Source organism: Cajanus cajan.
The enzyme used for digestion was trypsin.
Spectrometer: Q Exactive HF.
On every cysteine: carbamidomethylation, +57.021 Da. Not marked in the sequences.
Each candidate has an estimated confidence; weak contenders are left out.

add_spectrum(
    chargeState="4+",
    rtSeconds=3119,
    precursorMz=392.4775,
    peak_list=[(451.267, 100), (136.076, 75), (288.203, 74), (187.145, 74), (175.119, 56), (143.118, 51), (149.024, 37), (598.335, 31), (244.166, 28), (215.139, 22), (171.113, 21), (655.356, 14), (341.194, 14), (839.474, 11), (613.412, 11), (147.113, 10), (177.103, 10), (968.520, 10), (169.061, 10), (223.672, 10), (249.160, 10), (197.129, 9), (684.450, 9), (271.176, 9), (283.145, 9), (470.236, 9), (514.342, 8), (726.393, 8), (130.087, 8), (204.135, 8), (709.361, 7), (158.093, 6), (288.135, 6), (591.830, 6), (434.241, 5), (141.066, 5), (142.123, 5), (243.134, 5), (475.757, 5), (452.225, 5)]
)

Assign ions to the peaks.
147.113 → y1 +K
204.135 → y2 +G
341.194 → y3 +H
470.236 → y4 +E
598.335 → y5 +K
726.393 → y6 +Q
839.474 → y7 +I
968.520 → y8 +E
591.830 → y10^2 +TL
171.113 → b2 +AV
130.087 → y1-NH3
452.225 → y4-H2O
709.361 → y6-NH3
475.757 → y8-H2O^2
143.118 → a2
244.166 → a3

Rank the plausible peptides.
AVTLTLEIQKEHGK - near certain

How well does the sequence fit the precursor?
The mass error is +2.0 ppm, as the calculated m/z is 392.4767.